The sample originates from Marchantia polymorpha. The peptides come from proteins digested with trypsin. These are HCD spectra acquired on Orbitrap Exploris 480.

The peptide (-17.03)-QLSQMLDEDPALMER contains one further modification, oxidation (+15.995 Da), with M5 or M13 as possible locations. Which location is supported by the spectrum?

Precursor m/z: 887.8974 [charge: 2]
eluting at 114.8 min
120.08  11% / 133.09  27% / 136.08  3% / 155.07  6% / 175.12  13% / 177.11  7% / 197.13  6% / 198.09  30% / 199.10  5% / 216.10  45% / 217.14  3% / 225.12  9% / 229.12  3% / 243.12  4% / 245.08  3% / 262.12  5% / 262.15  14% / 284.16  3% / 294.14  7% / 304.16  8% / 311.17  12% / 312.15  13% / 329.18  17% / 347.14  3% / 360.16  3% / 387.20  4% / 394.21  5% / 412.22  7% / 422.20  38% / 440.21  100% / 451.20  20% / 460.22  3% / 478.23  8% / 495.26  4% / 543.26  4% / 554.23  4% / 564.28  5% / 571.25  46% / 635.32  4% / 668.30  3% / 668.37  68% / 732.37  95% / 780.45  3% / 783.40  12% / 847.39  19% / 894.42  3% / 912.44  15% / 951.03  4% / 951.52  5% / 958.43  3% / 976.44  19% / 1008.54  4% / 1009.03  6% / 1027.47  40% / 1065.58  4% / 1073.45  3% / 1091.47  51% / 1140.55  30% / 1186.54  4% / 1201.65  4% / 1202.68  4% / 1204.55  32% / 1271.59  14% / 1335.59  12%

M13 bears the modification, and the peptide is (-17.03)-QLSQMLDEDPALM(+15.99)ER. Ion evidence (b5 at 571.25, y6 at 732.37 and y9 at 1091.47) fits M13, not M5.

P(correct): 99%
Annotated peaks: y1 at 175.12; y2 at 304.16; y3 at 451.20; y4 at 564.28; y5 at 635.32; y6 at 732.37; y7 at 847.39; y8 at 976.44; y9 at 1091.47; y10 at 1204.55; y11 at 1335.59; y11(2+) at 668.30; b2 at 225.12; b3 at 312.15; b4 at 440.21; b5 at 571.25; y3-CH4SO at 387.20; y6-CH4SO at 668.37; y7-CH4SO at 783.40; y8-CH4SO at 912.44; y8-H2O at 958.43; y9-CH4SO at 1027.47; y9-H2O at 1073.45; y10-CH4SO at 1140.55; y10-H2O at 1186.54; y11-CH4SO at 1271.59; b3-H2O at 294.14; b4-H2O at 422.20; b5-NH3 at 554.23; a2 at 197.13; a3 at 284.16; a4 at 412.22; a5 at 543.26; int SQ-H2O at 198.09; int SQ at 216.10; int LD at 229.12; int DE at 245.08; int LSQ-H2O at 311.17; int LSQ at 329.18; int SQM at 347.14; int MLD at 360.16